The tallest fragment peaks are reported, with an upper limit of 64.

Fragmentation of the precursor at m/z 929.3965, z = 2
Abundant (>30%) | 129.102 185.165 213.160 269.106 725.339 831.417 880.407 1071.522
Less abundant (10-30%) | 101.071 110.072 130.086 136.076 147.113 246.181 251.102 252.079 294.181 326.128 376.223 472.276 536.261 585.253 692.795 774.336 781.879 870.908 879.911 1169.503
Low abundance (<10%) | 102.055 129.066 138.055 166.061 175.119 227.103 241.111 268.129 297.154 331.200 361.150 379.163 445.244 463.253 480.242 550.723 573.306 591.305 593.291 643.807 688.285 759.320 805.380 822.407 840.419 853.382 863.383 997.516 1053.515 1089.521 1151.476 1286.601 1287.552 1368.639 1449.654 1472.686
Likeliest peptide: VIYSQPS(ph)ARS(ph)EGEFK (99%)
Mass error: +2.0 ppm
Share of listed intensity explained: 42%
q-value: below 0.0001
Protein: Junctional adhesion molecule A (F11R, Q9Y624)
Residues: 278-292
Species: Homo sapiens
Measured neutral mass: 1856.778 Da
Order taken from the database: V1-I2, Q5-E11, G12-E13
Ion assignments: {"immonium Q": 101.071, "immonium E": 102.055, "y(1)-H2O": 129.102, "y(1)-NH3": 130.086, "immonium Y": 136.076, "y(1)": 147.113, "a(2)": 185.165, "b(2)": 213.160, "y(2)": 294.181, "int(YSQ-H2O)": 361.150, "b(3)": 376.223, "int(YSQ)": 379.163, "b(4)-H2O": 445.244, "b(4)": 463.253, "y(4)": 480.242, "b(5)-H2O": 573.306, "y(10)-H3PO4++": 585.253, "y(12)-H3PO4++": 692.795, "y(13)-H3PO4++": 774.336, "precursor-H3PO4++": 880.407, "y(10)-H3PO4": 1169.503}

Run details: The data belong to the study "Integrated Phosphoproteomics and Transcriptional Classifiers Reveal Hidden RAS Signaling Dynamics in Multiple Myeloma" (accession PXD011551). Sample organism: Homo sapiens. Phosphoproteomics of human multiple myeloma cell lines to study RAS-related signaling. Here two lines, MM.1S and AMO-1, are profiled in three biological replicates each, label-free. Sample conditions: health: multiple myeloma; strain: MM.1S; extract: phosphopeptide enrichment (Fe3+-IMAC). Digestion enzyme: trypsin. Fragment spectra were generated by HCD and measured on Q Exactive Plus.